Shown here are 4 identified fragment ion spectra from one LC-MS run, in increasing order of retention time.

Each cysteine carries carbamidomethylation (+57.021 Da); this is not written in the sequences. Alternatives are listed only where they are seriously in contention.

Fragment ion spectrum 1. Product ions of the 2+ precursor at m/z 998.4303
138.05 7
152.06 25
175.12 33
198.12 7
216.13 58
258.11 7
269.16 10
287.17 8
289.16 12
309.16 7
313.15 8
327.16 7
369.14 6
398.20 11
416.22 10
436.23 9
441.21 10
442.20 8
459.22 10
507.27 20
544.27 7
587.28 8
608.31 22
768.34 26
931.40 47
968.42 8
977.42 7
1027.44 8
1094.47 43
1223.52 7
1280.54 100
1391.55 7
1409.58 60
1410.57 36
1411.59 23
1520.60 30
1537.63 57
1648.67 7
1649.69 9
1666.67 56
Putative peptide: (+43.01)-ASKEQEGEYYCTAFNR
Estimated probability: 0.99
Monoisotopic mass: 1994.8429 Da; Mass error: +1.6 ppm; Neutral mass: 1994.846 Da
Fragment matches:
y1: 175.12
int SK-H2O: 198.12
int SK: 216.13
int EQ: 258.11
y2: 289.16
b3-NH3: 313.15
y3: 436.23
b4-H2O: 441.21
b4-NH3: 442.20
b4: 459.22
y4: 507.27
b5: 587.28
y5: 608.31
y6: 768.34
y7: 931.40
y8: 1094.47
y9: 1223.52
y10: 1280.54
y11: 1409.58
y12-NH3: 1520.60
y12: 1537.63
y13-H2O: 1648.67
y13-H2O M+1: 1649.69
y13: 1666.67

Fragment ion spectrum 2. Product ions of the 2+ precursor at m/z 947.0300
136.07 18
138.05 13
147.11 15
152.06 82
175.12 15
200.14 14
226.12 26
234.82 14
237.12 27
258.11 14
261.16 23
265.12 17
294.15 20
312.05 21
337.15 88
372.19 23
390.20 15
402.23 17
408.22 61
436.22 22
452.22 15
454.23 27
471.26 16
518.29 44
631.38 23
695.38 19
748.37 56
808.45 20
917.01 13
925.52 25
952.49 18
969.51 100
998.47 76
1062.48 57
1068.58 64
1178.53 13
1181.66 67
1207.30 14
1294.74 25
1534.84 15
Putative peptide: (+43.01)-KGLEQLLVGGSHLKENK
Estimated probability: 0.99
Monoisotopic mass: 1892.0480 Da; Mass error: -1.3 ppm; Neutral mass: 1892.045 Da
Fragment matches:
y1: 147.11
int EQ: 258.11
y2: 261.16
y3-H2O: 372.19
y3: 390.20
b4-NH3: 454.23
b4: 471.26
y4: 518.29
y5: 631.38
b6-NH3: 695.38
b7-NH3: 808.45
y9-NH3: 952.49
y9: 969.51
y10: 1068.58
y11: 1181.66
y12: 1294.74
y14-NH3: 1534.84

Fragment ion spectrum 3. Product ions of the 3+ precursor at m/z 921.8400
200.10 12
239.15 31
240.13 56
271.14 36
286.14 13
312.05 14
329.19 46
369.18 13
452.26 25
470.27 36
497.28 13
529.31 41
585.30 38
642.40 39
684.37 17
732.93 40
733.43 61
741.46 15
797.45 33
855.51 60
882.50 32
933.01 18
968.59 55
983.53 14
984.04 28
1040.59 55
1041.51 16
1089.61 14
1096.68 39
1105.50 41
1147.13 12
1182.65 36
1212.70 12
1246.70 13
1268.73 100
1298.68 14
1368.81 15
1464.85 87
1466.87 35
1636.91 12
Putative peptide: AAQKADVLTTGAGNPVGDKLNVITVGPR as its M+1 isotope
Estimated probability: 0.90
Monoisotopic mass: 2761.5086 Da; Neutral mass: 2762.498 Da (M+1 peak)
Fragment matches:
int AQ: 200.10
b3: 271.14
int ADV: 286.14
y3: 329.19
int PVGD: 369.18
b5-H2O: 452.26
b5: 470.27
int PVGDK: 497.28
y5: 529.31
b6: 585.30
y6: 642.40
b7: 684.37
y14 2+: 732.93
y14 2+ M+1: 733.43
y7: 741.46
b8: 797.45
y8: 855.51
y18 2+: 882.50
y19 2+: 933.01
y9: 968.59
y20 2+: 983.53
y22 2+: 1089.61
y10: 1096.68
y23 2+: 1147.13
y24 2+: 1182.65
y25 2+: 1246.70
y12: 1268.73
b14: 1298.68
y14: 1464.85

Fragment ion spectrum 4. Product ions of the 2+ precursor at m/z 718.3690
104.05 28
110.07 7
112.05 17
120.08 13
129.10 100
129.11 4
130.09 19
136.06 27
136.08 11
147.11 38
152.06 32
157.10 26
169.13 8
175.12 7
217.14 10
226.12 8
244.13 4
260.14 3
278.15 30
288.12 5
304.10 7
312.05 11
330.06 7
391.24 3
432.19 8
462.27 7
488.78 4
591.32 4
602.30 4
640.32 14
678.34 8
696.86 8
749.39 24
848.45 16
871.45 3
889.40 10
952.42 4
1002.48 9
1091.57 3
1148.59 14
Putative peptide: (+43.01)-IMGDKVASEALMK
Estimated probability: 0.99
Monoisotopic mass: 1434.7211 Da; Mass error: +1.7 ppm; Neutral mass: 1434.723 Da
Fragment matches:
Imm-M: 104.05
a1: 129.10
y1-NH3: 130.09
y1: 147.11
b1: 157.10
int DK: 244.13
a2: 260.14
y2: 278.15
int MGD: 304.10
y3: 391.24
int MGDK: 432.19
y4: 462.27
y9 2+: 488.78
y5: 591.32
y12 2+: 640.32
y6: 678.34
y7: 749.39
y8: 848.45
y10: 1091.57
y11: 1148.59

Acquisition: The analysed material came from Homo sapiens. Conditions of this sample: material: lung tissue; clinical group: adjacent non-tumor lung; method: label-free LC-MS/MS, Q Exactive, basic reversed-phase fractionation; fraction: bRPLC fraction 05. Proteolysis: trypsin. The data were collected using HCD fragmentation.